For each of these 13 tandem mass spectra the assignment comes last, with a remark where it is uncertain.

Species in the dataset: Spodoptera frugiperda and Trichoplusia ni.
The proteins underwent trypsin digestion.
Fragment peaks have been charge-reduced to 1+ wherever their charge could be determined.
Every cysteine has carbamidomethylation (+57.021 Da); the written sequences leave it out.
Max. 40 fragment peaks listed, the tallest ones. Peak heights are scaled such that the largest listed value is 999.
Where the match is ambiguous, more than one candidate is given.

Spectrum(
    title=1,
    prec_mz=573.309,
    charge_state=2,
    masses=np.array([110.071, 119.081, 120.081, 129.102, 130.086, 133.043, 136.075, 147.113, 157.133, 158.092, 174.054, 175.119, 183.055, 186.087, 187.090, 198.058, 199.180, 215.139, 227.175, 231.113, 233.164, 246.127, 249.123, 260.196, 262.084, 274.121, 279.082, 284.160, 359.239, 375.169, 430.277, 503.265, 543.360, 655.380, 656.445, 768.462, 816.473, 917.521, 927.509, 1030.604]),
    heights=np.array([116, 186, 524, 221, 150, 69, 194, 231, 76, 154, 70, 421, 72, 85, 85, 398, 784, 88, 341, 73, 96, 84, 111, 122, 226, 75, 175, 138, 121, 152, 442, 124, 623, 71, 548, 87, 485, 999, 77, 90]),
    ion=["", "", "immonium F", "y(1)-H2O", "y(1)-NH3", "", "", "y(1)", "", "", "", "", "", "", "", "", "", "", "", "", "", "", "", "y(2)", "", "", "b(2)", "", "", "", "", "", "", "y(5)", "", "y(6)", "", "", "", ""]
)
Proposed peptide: M[+15.9949]MVLFTFLK [55%]; MM[+15.9949]VLFTFLK [35%]
The peaks do not settle the modification site.

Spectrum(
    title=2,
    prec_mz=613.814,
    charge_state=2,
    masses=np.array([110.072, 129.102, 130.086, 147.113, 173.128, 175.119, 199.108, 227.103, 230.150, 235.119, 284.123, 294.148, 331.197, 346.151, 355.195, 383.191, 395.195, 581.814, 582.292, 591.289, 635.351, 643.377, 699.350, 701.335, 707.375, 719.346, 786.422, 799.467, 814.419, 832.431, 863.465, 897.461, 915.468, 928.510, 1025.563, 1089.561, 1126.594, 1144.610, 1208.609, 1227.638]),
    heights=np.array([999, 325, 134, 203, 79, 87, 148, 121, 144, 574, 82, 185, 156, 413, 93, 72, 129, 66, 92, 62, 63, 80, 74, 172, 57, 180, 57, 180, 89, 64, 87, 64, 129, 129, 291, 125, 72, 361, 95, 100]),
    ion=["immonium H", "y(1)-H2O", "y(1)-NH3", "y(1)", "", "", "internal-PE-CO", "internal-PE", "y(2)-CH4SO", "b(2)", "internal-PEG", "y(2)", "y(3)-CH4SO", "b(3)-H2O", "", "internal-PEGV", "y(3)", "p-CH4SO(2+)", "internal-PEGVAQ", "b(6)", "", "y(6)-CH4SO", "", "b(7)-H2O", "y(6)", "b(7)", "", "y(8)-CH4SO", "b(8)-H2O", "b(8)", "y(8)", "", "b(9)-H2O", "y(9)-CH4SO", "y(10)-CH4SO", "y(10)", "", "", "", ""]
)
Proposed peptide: HPEGVAQITM[+15.9949]K [99%]
Explained intensity: 83%
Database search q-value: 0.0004

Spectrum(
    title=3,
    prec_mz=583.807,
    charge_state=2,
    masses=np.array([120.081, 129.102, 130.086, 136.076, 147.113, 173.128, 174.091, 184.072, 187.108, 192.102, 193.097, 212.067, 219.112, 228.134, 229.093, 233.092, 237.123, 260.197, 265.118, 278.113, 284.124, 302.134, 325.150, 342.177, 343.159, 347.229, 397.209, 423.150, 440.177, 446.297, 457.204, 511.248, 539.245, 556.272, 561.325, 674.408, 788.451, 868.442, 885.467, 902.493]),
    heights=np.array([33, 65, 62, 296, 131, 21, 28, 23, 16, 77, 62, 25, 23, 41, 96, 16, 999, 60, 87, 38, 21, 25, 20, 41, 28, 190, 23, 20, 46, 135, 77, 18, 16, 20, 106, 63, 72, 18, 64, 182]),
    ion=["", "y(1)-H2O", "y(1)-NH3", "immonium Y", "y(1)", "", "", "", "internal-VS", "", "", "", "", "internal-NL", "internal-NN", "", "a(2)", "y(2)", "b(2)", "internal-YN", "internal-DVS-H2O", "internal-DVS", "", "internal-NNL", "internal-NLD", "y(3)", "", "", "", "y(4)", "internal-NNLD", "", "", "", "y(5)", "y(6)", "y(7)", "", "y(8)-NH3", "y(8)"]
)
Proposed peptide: TYNNLDVSLK [99%]
Explained intensity: 86%
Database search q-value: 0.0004

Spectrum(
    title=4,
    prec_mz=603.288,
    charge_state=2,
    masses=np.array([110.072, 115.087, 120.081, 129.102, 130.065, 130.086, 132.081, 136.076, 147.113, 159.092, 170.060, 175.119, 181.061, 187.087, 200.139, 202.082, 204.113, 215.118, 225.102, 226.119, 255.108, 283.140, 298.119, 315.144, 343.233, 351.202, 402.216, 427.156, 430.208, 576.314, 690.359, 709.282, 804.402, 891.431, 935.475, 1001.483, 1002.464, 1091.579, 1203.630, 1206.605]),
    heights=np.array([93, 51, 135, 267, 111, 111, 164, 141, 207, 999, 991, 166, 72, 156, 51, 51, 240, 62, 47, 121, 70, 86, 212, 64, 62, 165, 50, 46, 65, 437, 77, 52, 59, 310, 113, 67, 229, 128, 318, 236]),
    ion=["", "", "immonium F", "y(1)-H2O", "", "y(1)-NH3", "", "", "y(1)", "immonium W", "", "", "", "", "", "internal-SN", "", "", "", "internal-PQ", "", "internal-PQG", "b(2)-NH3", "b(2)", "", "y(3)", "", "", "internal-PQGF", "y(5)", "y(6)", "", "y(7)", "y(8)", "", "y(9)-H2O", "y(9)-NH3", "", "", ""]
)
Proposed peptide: WQSNNPQGFK [99%]
Explained intensity: 52%
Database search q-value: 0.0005

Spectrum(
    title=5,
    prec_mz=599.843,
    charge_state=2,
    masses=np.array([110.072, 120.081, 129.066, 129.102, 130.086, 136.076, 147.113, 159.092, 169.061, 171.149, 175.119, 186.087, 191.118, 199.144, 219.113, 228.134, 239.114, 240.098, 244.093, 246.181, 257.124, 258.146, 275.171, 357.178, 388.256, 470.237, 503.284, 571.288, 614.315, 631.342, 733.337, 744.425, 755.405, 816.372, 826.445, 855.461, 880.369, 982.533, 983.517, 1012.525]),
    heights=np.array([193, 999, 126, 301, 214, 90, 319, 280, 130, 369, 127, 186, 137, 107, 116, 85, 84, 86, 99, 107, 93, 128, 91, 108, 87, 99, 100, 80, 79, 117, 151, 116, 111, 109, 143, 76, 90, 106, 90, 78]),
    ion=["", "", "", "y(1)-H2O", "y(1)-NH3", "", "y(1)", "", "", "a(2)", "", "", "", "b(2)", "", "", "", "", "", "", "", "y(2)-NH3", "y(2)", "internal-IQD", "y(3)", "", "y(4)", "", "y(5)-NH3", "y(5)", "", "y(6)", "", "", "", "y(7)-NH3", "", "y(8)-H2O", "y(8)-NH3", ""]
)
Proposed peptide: VVQQIQDIQK [99%]
Explained intensity: 39%
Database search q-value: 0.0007

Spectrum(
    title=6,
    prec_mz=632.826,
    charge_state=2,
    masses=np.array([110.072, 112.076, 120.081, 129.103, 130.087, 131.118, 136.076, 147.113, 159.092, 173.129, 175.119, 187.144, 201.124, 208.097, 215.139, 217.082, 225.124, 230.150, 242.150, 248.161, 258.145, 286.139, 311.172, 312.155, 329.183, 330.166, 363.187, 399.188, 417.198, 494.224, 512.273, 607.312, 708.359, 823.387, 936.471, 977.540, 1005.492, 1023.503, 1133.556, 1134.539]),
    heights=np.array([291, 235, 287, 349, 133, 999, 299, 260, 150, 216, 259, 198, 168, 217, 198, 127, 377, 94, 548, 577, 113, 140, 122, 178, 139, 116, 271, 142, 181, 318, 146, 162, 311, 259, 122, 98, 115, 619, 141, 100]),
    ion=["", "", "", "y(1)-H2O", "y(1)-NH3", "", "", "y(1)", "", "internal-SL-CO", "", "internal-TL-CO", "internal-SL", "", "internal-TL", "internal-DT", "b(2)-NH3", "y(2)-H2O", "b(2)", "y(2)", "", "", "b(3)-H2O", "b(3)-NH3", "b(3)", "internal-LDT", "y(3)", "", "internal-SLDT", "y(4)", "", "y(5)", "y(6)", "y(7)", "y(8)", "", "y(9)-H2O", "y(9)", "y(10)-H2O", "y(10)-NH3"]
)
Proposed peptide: LQSLDTLMDTK [99%]
Explained intensity: 65%
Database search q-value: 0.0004

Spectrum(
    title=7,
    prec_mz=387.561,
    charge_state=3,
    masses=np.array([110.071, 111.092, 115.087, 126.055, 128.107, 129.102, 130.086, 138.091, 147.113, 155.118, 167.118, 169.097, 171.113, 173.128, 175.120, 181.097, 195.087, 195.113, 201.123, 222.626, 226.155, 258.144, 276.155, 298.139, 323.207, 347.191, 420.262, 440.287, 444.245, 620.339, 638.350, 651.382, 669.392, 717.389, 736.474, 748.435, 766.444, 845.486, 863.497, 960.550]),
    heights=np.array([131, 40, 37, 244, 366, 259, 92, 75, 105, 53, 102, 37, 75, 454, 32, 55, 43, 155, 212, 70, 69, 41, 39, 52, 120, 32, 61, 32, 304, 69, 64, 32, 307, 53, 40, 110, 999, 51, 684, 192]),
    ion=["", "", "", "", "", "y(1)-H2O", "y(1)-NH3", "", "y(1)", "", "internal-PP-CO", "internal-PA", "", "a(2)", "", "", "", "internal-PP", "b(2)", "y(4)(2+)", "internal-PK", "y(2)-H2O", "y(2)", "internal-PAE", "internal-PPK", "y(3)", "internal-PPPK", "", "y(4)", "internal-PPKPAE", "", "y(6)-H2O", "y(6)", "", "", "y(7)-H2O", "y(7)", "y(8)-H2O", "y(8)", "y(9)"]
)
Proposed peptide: VTPPPPKPAEK [99%]
Explained intensity: 78%
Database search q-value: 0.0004

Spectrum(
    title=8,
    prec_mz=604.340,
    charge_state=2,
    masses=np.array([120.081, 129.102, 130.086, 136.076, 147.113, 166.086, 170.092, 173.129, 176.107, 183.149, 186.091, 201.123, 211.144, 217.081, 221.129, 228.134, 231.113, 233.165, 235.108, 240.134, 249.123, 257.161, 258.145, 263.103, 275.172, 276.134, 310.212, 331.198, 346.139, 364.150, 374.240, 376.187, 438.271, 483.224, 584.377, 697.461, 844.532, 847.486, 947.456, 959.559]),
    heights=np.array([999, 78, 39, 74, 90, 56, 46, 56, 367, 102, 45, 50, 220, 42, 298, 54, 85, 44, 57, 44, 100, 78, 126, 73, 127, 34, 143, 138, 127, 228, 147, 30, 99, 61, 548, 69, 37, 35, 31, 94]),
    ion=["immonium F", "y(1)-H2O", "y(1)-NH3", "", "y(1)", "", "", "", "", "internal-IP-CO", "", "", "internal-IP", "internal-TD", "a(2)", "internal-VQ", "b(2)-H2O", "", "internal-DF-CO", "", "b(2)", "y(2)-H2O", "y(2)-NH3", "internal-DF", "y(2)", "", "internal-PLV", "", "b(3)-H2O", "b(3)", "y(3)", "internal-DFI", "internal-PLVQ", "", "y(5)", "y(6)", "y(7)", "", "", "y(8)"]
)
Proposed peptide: FTDFIPLVQK [99%]
Explained intensity: 79%
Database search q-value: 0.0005

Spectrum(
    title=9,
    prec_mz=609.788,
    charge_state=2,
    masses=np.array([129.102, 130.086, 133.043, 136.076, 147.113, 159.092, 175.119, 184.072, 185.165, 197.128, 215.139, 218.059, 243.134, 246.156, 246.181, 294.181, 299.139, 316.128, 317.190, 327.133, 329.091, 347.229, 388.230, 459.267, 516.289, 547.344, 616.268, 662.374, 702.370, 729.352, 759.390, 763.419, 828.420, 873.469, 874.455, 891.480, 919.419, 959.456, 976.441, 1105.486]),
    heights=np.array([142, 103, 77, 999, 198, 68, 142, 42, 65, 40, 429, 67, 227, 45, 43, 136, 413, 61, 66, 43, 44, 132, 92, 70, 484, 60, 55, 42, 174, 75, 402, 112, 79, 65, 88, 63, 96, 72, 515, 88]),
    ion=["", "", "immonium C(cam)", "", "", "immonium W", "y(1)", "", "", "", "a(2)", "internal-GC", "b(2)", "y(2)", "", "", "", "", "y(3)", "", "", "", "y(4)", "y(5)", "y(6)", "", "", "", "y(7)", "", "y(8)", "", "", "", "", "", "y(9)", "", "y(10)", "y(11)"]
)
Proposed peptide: LEGCGWGAAAAR [99%]
Explained intensity: 49%
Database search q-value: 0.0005

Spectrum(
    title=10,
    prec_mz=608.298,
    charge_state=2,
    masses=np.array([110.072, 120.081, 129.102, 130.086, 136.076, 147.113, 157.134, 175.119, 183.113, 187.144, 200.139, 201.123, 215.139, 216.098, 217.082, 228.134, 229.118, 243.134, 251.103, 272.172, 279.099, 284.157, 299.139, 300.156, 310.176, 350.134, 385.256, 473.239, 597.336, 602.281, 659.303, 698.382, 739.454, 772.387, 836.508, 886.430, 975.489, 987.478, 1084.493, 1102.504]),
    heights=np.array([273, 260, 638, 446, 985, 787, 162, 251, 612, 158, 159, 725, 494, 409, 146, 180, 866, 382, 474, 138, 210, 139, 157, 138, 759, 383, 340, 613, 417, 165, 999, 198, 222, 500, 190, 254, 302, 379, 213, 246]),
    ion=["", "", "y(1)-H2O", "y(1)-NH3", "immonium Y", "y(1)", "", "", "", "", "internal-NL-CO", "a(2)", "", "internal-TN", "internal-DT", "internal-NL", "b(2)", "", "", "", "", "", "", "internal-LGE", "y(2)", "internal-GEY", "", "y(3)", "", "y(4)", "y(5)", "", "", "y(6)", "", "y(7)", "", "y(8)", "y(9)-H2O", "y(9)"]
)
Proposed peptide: LDTNLGEYYK [99%]
Explained intensity: 65%
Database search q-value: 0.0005

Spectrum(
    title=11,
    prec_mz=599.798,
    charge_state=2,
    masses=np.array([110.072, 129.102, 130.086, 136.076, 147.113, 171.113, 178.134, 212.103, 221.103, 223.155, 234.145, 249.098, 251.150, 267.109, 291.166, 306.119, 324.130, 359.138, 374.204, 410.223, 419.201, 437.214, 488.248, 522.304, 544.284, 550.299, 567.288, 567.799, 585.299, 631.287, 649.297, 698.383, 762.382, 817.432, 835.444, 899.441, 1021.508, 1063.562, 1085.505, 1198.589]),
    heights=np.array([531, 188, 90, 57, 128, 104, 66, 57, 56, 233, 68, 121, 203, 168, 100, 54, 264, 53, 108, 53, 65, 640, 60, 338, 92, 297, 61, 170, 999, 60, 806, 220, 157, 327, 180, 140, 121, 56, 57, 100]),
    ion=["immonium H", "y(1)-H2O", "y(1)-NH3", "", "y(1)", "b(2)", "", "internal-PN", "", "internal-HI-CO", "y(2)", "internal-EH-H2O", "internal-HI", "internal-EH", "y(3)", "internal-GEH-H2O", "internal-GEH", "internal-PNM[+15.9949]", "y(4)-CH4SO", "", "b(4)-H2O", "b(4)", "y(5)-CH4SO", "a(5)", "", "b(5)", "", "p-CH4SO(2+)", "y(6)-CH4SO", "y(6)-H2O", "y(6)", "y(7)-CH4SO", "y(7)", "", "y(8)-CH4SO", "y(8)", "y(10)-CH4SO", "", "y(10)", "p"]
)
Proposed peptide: LGEHIPNM[+15.9949]GSK [99%]
Explained intensity: 90%
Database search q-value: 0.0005
Species: Spodoptera frugiperda

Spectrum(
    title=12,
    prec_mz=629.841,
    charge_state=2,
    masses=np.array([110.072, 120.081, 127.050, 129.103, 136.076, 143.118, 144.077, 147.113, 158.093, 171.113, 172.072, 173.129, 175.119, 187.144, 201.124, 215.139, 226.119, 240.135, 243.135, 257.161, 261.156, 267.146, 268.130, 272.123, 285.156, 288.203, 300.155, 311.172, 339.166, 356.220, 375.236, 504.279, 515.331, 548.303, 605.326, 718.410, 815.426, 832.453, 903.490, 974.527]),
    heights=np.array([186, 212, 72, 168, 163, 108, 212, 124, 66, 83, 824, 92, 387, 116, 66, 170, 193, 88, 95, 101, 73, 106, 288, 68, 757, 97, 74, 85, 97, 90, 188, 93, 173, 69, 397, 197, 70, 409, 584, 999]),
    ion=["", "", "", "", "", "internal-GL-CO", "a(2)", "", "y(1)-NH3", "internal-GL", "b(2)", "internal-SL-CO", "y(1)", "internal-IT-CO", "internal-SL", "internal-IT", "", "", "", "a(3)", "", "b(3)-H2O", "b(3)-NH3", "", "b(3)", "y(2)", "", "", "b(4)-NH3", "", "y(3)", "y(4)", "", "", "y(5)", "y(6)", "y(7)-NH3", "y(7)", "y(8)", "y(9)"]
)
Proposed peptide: NGLAANITESLR [99%]
Explained intensity: 77%
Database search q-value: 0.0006

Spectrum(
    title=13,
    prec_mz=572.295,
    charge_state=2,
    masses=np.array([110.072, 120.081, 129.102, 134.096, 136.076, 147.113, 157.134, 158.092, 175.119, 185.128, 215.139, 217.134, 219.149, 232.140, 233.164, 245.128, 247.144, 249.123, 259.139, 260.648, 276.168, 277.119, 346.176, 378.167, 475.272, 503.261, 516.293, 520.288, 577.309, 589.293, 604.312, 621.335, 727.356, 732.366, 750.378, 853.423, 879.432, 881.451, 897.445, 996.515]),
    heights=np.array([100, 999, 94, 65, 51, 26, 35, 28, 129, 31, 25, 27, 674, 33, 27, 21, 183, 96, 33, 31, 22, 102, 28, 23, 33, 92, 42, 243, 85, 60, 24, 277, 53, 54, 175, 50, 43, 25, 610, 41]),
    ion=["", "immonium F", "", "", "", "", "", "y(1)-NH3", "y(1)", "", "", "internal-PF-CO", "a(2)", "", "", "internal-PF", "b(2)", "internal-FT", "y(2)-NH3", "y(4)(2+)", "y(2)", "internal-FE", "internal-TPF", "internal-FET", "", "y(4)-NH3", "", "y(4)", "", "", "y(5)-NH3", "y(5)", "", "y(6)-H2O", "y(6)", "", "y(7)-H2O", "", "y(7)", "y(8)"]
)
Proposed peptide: FVFETPFTR [99%]
Explained intensity: 83%
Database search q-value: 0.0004